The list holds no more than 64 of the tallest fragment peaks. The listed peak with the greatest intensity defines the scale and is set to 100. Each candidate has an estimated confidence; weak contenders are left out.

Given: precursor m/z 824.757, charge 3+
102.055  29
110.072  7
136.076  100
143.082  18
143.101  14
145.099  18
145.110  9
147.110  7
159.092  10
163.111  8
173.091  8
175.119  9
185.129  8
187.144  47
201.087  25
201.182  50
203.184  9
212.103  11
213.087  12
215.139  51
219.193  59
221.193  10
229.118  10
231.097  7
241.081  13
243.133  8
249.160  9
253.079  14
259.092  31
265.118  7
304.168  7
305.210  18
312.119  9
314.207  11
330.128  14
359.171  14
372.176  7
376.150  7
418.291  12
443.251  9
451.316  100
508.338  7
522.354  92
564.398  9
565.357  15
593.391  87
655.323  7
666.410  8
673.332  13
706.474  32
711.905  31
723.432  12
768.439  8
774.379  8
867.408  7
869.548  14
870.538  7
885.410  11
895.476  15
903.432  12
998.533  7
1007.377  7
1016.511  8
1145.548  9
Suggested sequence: TLVETETELEEAEEYLAAK(+304.21) (high)
Modified residues: an iTRAQ 8-plex tag on K19; Backbone bonds with an ion: 13 of 18; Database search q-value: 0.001; Organism: Penaeus vannamei; Order not fixed by the main ion series: T1-L2, T5-E6, E11-E14
Peak annotations: 451.316 y1; 522.354 y2; 593.391 y3; 706.474 y4; 869.548 y5; 215.139 b2; 314.207 b3; 443.251 b4; 673.332 b6; 774.379 b7; 903.432 b8; 1016.511 b9; 1145.548 b10; 655.323 b6-H2O; 885.410 b8-H2O; 187.144 a2; 143.082 int AA; 173.091 int EA-CO; 185.129 int LA; 201.087 int EA; 213.087 int ET-H2O; 229.118 int VE; 231.097 int ET; 241.081 int EE-H2O; 243.133 int EL; 259.092 int EE; 312.119 int EEA-H2O; 330.128 int EEA; 372.176 int ELE; 102.055 E immonium; 136.076 Y immonium; 305.210 intact tag

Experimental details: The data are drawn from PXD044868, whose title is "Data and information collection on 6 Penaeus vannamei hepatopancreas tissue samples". Sample source (organism): Penaeus vannamei. Digestion enzyme: trypsin. Measurements were performed with Q Exactive HF as the instrument.